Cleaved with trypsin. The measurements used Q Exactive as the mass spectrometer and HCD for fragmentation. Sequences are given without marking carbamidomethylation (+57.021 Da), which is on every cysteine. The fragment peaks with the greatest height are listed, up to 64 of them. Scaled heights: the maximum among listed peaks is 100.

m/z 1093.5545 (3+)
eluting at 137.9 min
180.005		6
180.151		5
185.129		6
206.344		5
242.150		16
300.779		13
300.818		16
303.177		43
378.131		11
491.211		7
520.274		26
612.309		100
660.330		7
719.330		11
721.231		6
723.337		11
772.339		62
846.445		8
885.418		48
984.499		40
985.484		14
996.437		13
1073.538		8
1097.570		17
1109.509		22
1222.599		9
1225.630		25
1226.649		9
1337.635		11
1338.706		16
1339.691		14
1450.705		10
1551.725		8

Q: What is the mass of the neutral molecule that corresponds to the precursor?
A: The neutral mass is 3277.642 Da, from (m/z − 1.00728) × 3.

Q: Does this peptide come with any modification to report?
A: Yes, it bears oxidation on M5 and oxidation on M16.

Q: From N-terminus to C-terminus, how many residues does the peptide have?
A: Number of residues: 28.

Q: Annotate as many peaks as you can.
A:
  303.18 y2
  612.31 y5
  772.34 y6
  885.42 y7
  984.50 y8
  1097.57 y9
  1225.63 y10
  1338.71 y11
  185.13 b2
  723.34 b6
  996.44 b9
  1109.51 b10
  1222.60 b11
  1337.64 b12
  1450.71 b13
  1226.65 y21-NH3^2+
  242.15 internal IQ
  378.13 internal TEM[Oxidation]

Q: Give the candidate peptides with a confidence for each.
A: ALIDM[Oxidation]YSEGILDLTEM[Oxidation]IIQLVICPPDQR
Chance of being right: 0.99
Could also be: none